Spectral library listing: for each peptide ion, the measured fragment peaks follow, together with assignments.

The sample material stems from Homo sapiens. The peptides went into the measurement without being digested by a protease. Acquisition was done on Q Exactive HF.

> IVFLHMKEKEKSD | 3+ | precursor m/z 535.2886
120.0811 / 155 <imm. F>
129.1025 / 144
130.7299 / 24
130.7441 / 54
130.7565 / 35
133.0609 / 19
136.0620 / 60
136.0758 / 101
147.0763 / 40
149.0452 / 20
167.0556 / 18
173.1286 / 21
182.0812 / 23
184.0735 / 34
185.1650 / 272 <a_2>
201.1233 / 23
213.1599 / 78 <b_2>
233.1651 / 27
239.0950 / 18
242.1498 / 23
243.1339 / 18
245.1132 / 23
247.1440 / 19 <int VF>
251.1503 / 18 <int LH>
259.1081 / 31
260.1606 / 49
265.1643 / 23
276.1343 / 43
281.0512 / 36
299.0619 / 132
349.1720 / 21 <y_3>
359.0280 / 24
394.1861 / 24
398.2191 / 59 <int FLH>
415.0364 / 58
443.2374 / 25
452.7848 / 18
478.2769 / 21
486.7848 / 112
503.1082 / 37
517.2264 / 24
557.3401 / 19
688.3624 / 45
735.3525 / 31 <y_6>
753.3659 / 25
774.4157 / 20
775.4080 / 20
844.4601 / 26
863.4495 / 78 <y_7>
911.4785 / 82
994.4856 / 123 <y_8>
1043.5323 / 21
1069.5522 / 422
1131.5352 / 341
1171.6299 / 158
1241.6752 / 21
1244.6313 / 116 <y_10>
1258.6603 / 33
1270.6971 / 39
1276.6727 / 56
1373.6923 / 52 <y_11-H2O>
1391.6987 / 1000 <y_11>
1472.7679 / 34 <y_12-H2O>
1490.7664 / 467 <y_12>
Confidence in the match: very high

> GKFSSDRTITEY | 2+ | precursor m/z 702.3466
100.1127 / 37
109.1018 / 32
110.0721 / 28
120.0813 / 59 <imm. F>
127.1125 / 28
129.1027 / 524
130.7597 / 37
130.7875 / 142
130.7980 / 85
136.0759 / 146 <imm. Y>
165.0551 / 35
169.0976 / 54 <b_2-NH3>
182.0816 / 141 <y_1>
184.0735 / 23
186.1243 / 342 <b_2>
203.1033 / 52 <int TE-CO>
210.2681 / 31
212.1036 / 54
231.0979 / 140 <int TE>
235.1081 / 35 <int FS>
251.1032 / 29
279.0981 / 22
293.1140 / 149 <y_2-H2O>
315.1824 / 89 <b_3-H2O>
325.1878 / 73
333.1928 / 96 <b_3>
349.1506 / 24
412.1713 / 40 <y_3>
420.2244 / 35 <b_4>
421.1741 / 30
440.2159 / 69 <b_8++>
457.2411 / 204
482.7652 / 54
523.1305 / 23
523.1718 / 21
538.2830 / 47 <b_10-H2O++>
547.2869 / 70 <b_10++>
597.8097 / 39
602.8004 / 41 <b_11-H2O++>
659.2578 / 66
670.8271 / 21
688.7593 / 20
715.3518 / 21
778.3857 / 23 <b_7>
782.4031 / 73 <y_6>
879.4291 / 36 <b_8>
890.4263 / 20
897.4304 / 28 <y_7>
908.4357 / 22
944.5793 / 28
964.5242 / 56 <a_9>
984.4658 / 192 <y_8>
992.5182 / 264 <b_9>
1037.4889 / 67
1053.4855 / 21 <y_9-H2O>
1071.4976 / 606 <y_9>
1075.5508 / 87 <b_10-H2O>
1093.5635 / 48 <b_10>
1218.5664 / 1000 <y_10>
1222.6021 / 371 <b_11>
1294.2388 / 21
1335.6515 / 27
1385.6704 / 127
1403.6804 / 847 <precursor>
Confidence in the match: very high

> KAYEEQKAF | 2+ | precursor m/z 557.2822
83.6850 / 102
83.6971 / 149
84.0450 / 73 <imm. E-H2O>
84.0814 / 666 <imm. K-NH3>
86.0971 / 90
87.0447 / 47
89.0602 / 60
101.0714 / 46 <imm. Q>
102.0553 / 55 <imm. E>
120.0812 / 112 <imm. F>
127.0730 / 55
129.1026 / 1000
130.7514 / 50
130.7631 / 51
130.7760 / 215
130.7863 / 71
133.0861 / 51
136.0759 / 263 <imm. Y>
139.0729 / 125
155.1182 / 127
165.0547 / 75
166.0865 / 169 <y_1>
182.0815 / 192
183.1129 / 68 <b_2-NH3>
184.0735 / 43
200.1392 / 88 <b_2>
201.2079 / 78
210.7950 / 51
237.1239 / 166 <y_2>
240.1349 / 122
257.1605 / 44
283.1453 / 44
293.1138 / 68
329.1819 / 79
363.2031 / 41 <b_3>
365.2183 / 84 <y_3>
460.7455 / 85
466.2336 / 92 <b_8-NH3++>
467.0018 / 106
483.7485 / 72
492.2458 / 64 <b_4>
493.2780 / 46 <y_4>
511.0276 / 50
523.1016 / 48
548.7745 / 68 <precursor-NH3++>
550.2165 / 62 <int YEEQ>
586.2815 / 45
621.2904 / 63 <b_5>
678.3046 / 44
731.3350 / 99 <b_6-H2O>
732.3261 / 100 <b_6-NH3>
749.3463 / 421 <b_6>
751.3616 / 44 <y_6>
766.3738 / 172
802.3699 / 67
820.3840 / 156
877.4445 / 219 <b_7>
913.4475 / 126
914.4282 / 62 <y_7>
930.4564 / 276
948.4788 / 342 <b_8>
985.4586 / 92 <y_8>
1079.4924 / 48
1113.5634 / 855 <precursor>
Confidence in the match: very high

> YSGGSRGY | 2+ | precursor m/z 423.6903
60.0452 / 13 <imm. S>
72.0815 / 30
83.6797 / 21
83.6859 / 31
83.6919 / 50
84.0450 / 33
84.0814 / 33
86.0970 / 38
89.0603 / 15
102.0554 / 12
105.1746 / 11
119.0495 / 22
120.0810 / 21
128.0710 / 30
129.1024 / 37
130.7455 / 29
130.7590 / 26
130.7692 / 76
130.7801 / 42
133.0861 / 13
136.0761 / 1000 <imm. Y>
139.0731 / 76
139.1241 / 50
149.0238 / 12
175.0870 / 14
178.0866 / 105
182.0817 / 12 <y_1>
204.0084 / 11
221.9616 / 27
222.0189 / 24
223.1082 / 351 <a_2>
248.0344 / 24
251.1031 / 107 <b_2>
253.1378 / 36
278.0240 / 42
283.8206 / 34
285.8158 / 23
292.0607 / 17
305.8043 / 45
317.7957 / 37
323.8153 / 126
335.8061 / 58
341.8258 / 13
357.8296 / 25
358.1821 / 23 <int GGSR>
363.7899 / 237
369.8006 / 39
381.8007 / 136
385.7410 / 19
395.7998 / 56
406.2071 / 46
407.1682 / 14
413.8110 / 12
441.8438 / 49
488.2395 / 12
523.0812 / 20
539.2570 / 38 <y_5>
596.2796 / 314 <y_6>
636.5775 / 135
665.2995 / 16 <b_7>
672.5978 / 88
683.3114 / 189 <y_7>
718.3683 / 28
846.4763 / 139
Confidence in the match: very high

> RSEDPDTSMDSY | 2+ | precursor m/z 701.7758
104.0535 / 194 <imm. M>
129.1026 / 44
130.7630 / 35
130.7771 / 54
130.7905 / 126
130.8014 / 65
136.0760 / 287 <imm. Y>
165.0552 / 154
175.0718 / 72 <int DS-CO>
182.0816 / 588 <y_1>
191.0856 / 46 <int SM-CO>
203.0668 / 203 <int DS>
213.0873 / 28 <int DP>
219.0802 / 64 <int SM>
223.1086 / 91
244.0932 / 49
246.1454 / 35
247.0753 / 95 <int MD>
251.1033 / 89 <y_2-H2O>
269.1137 / 585 <y_2>
320.1249 / 60
327.2032 / 34
334.1073 / 200 <int SMD>
366.1301 / 166 <y_3-H2O>
372.1513 / 44
373.1835 / 63 <b_3>
384.1411 / 53 <y_3>
392.1677 / 54 <b_7-H2O++>
401.1714 / 32 <b_7++>
421.1395 / 42 <int SMDS>
435.1551 / 42 <int DTSM>
456.2462 / 32
471.1852 / 28 <b_4-NH3>
473.2676 / 26
488.2107 / 887 <b_4>
490.2345 / 26
563.3013 / 53
568.2806 / 34
584.2086 / 26 <y_5-H2O>
585.3090 / 57
611.2382 / 38 <b_11++>
647.2346 / 51 <int PDTSMD>
685.3600 / 28
721.3264 / 275
783.3269 / 135 <b_7-H2O>
801.3384 / 433 <b_7>
852.3413 / 284
857.4849 / 39
858.4871 / 125
860.3745 / 58 <a_8>
870.3593 / 744 <b_8-H2O>
888.3707 / 725 <b_8>
913.4878 / 74
915.3420 / 54 <y_8>
991.4162 / 242 <a_9>
1001.3998 / 75 <b_9-H2O>
1019.4111 / 657 <b_9>
1116.4302 / 70 <b_10-H2O>
1116.5459 / 150
1126.5947 / 381
1134.4382 / 1000 <b_10>
1203.4495 / 72 <b_11-H2O>
1203.4691 / 34
1221.4685 / 314 <b_11>
Confidence in the match: very high